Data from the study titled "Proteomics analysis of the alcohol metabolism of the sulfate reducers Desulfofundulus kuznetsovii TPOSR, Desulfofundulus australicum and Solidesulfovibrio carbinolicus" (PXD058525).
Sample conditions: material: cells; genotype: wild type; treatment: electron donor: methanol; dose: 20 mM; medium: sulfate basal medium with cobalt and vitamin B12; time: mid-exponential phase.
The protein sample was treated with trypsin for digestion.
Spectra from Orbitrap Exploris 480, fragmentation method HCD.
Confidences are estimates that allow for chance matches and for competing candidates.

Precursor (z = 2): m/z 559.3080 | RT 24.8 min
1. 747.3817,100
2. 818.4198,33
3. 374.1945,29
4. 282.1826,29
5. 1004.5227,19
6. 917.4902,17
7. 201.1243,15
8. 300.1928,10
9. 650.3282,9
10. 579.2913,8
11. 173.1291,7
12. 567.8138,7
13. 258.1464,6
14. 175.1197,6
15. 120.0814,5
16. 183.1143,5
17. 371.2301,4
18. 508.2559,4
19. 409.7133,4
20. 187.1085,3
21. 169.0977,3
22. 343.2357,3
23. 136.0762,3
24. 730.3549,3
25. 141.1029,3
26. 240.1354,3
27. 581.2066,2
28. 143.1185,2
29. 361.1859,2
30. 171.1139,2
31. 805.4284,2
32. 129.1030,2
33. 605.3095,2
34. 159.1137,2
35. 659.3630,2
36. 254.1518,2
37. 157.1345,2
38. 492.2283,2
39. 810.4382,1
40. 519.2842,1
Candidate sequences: {"ISVAPAAFGER": 0.99}
Mods: none; Monoisotopic mass: 1116.5928 Da; Error: +7.8 ppm; Bonds covered: 9 of 10; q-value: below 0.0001; Protein match: Peptidase (C3Y92_02845, A0A4V0YQG6); Protein positions: 356-366; Neutral mass: 1116.601 Da; Residues the ladder does not order: G9-E10
Assigned peaks:
y7: 747.3817
y8: 818.4198
y7++: 374.1945
b3-H2O: 282.1826
y10: 1004.5227
y9: 917.4902
b2: 201.1243
b3: 300.1928
y6: 650.3282
y5: 579.2913
a2: 173.1291
SVA internal: 258.1464
y1: 175.1197
Imm-F: 120.0814
b2-H2O: 183.1143
b4: 371.2301
y4: 508.2559
y8++: 409.7133
SV internal: 187.1085
AP internal: 169.0977
a4: 343.2357
y7-NH3: 730.3549
AP-CO internal: 141.1029
APA internal: 240.1354
VA-CO internal: 143.1185
y3: 361.1859
VA internal: 171.1139
SV-CO internal: 159.1137